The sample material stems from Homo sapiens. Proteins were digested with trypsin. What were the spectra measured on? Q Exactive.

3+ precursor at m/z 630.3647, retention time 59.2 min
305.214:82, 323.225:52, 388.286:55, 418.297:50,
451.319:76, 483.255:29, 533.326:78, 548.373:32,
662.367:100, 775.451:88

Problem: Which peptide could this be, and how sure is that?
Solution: [TMTpro]-LDELYGTWRK[TMTpro] (prob. 0.99)

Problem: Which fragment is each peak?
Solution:
mz,ion
662.37,b3
775.45,b4
305.21,intact tag
533.33,b2
451.32,y1
418.30,b1